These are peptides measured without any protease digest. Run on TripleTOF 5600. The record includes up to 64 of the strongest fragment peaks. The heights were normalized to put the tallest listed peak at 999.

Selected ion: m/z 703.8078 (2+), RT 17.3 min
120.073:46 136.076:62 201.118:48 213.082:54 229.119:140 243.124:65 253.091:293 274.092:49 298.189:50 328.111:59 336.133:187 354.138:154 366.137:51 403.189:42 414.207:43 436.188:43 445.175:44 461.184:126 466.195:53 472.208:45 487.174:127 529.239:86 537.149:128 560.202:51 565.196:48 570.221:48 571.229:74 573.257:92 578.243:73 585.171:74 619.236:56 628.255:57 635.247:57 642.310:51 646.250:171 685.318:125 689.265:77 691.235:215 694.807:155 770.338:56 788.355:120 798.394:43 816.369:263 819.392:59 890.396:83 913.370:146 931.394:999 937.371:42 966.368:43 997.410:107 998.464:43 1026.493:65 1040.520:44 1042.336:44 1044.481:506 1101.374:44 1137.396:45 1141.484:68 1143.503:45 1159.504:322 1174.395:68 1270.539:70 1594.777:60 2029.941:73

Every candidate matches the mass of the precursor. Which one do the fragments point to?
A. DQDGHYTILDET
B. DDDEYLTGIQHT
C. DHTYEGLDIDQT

DHTYEGLDIDQT (C). b and y ions that find a matching peak: 0 for A, 0 for B and 9 for C.

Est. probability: 99%
Fragment assignments: b8 (931.394) | b9 (1044.481) | b10 (1159.504) | b2 (253.091) | b7 (816.369) | b3-H2O (336.133) | b5 (646.250) | p-H2O^2 (694.807) | b3 (354.138) | b8-H2O (913.370) | int(LD) (229.119) | a7 (788.355) | y5-H2O (573.257) | y8 (890.396) | b10-H2O^2 (571.229) | b11-NH3 (1270.539) | b10-H2O (1141.484) | b9-H2O (1026.493) | Y immonium (136.076) | b5-H2O (628.255) | b8^2 (466.195) | int(DIDQ) (472.208)